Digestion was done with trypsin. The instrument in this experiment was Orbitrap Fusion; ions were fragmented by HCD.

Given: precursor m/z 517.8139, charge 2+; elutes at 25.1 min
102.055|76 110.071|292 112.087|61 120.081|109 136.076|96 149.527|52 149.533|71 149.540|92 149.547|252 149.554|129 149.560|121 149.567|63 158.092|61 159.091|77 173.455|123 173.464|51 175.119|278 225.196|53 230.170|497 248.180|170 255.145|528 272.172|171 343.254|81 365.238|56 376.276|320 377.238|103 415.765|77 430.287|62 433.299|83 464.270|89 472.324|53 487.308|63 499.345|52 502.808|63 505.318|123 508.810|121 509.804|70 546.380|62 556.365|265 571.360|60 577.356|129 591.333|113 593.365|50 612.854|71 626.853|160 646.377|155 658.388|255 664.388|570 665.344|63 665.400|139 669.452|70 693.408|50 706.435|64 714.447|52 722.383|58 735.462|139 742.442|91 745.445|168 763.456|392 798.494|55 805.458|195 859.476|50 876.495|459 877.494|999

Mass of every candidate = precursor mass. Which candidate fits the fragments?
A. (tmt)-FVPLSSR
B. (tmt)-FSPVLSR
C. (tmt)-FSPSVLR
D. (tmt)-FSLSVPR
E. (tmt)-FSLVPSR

Select D ((tmt)-FSLSVPR).

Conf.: confident, 99%
Explained peaks:
| m/z | ion |
|---|---|
| 664.388 | b4+ |
| 255.145 | y2-NH3+ |
| 230.170 | cleaved tag |
| 763.456 | b5+ |
| 175.119 | y1+ |
| 658.388 | y6+ |
| 272.172 | y2+ |
| 745.445 | b5-H2O+ |
| 646.377 | b4-H2O+ |
| 735.462 | a5+ |
| 577.356 | b3+ |
| 508.810 | precursor-H2O++ |
| 120.081 | F immonium |
| 377.238 | b1+ |
| 464.270 | b2+ |
| 112.087 | R-NH3 immonium |
| 158.092 | y1-NH3+ |
| 571.360 | y5+ |